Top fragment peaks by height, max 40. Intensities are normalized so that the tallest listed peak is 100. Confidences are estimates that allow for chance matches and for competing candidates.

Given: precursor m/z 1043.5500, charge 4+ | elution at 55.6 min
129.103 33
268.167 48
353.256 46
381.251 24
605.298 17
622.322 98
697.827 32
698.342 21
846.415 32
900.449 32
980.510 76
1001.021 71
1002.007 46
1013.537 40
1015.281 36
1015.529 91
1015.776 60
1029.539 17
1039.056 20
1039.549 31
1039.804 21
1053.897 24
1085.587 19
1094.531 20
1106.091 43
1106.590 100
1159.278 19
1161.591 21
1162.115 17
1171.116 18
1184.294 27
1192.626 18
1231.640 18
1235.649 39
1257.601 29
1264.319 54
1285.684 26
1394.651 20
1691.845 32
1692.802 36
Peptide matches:
#1 LPGISETAMIFAGVDVTKEPIPVLPTVHYNMGGIPTNYK with an M+1 precursor 0.90
PTMs: none; Chemical formula: C191H301N45O55S2; Theoretical neutral mass: 4169.1581 Da; Explained intensity: 59%; Measured neutral mass: 4170.171 Da (M+1 peak); Order taken from the database: L1-G3, S5-M9, F11-A12, G13-E19, P20-I21, P22-L24, P25-V27, N30-I34, P35-K39
Ion assignments:
129.103 33 y1-H2O
268.167 48 b3
353.256 46 a4
381.251 24 b4
605.298 17 y5-NH3
622.322 98 y5
697.827 32 y12(2+)
698.342 21 unassigned
846.415 32 y15(2+)
900.449 32 b9
980.510 76 b19(2+)
1001.021 71 y18(2+)
1002.007 46 unassigned
1013.537 40 b10
1015.281 36 unassigned
1015.529 91 unassigned
1015.776 60 unassigned
1029.539 17 unassigned
1039.056 20 prec-NH3(4+)
1039.549 31 unassigned
1039.804 21 unassigned
1053.897 24 unassigned
1085.587 19 b21(2+)
1094.531 20 y10
1106.091 43 y20(2+)
1106.590 100 y20(2+) iso1
1159.278 19 unassigned
1161.591 21 y21-H2O(2+)
1162.115 17 unassigned
1171.116 18 unassigned
1184.294 27 unassigned
1192.626 18 unassigned
1231.640 18 b12
1235.649 39 unassigned
1257.601 29 y11
1264.319 54 unassigned
1285.684 26 unassigned
1394.651 20 y12
1691.845 32 y15
1692.802 36 unassigned

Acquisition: Species: Homo sapiens. The sample was digested using trypsin. How were the ions fragmented? By HCD.